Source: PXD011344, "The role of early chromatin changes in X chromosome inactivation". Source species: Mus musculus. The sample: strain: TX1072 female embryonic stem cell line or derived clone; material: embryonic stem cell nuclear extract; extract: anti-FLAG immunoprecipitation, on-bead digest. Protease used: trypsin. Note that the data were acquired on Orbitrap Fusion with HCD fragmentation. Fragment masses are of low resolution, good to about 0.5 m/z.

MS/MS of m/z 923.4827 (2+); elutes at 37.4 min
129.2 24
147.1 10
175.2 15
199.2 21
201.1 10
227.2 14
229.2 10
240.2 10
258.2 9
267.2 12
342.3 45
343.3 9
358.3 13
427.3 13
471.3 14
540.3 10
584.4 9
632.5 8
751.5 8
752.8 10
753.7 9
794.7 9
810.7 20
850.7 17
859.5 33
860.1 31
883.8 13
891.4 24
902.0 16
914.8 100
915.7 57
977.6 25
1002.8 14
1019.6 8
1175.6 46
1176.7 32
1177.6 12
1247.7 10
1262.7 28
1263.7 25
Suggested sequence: LIDLESPTPESQKNFK 90%
Formula: C82H132N20O28; Calculated monoisotopic mass: 1844.9520 Da; Cleavages seen: 7 of 15; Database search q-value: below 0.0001; From protein: Signal-induced proliferation-associated 1-like protein 1 (Sipa1l1, Q8C0T5); Protein positions: 1523-1538; Residues the ladder does not order: L4-E5, P7-T8, P9-E10, S11-F15
Assignments:
147.1	y1
751.5	y6
977.6	y8
1175.6	y10
1262.7	y11
810.7	y14 2+
227.2	b2
342.3	b3
584.4	b5
850.7	b15 2+
129.2	y1-H2O
199.2	a2
427.3	a4
914.8	precursor-H2O 2+
1176.7	y10 isotope
1263.7	y11 isotope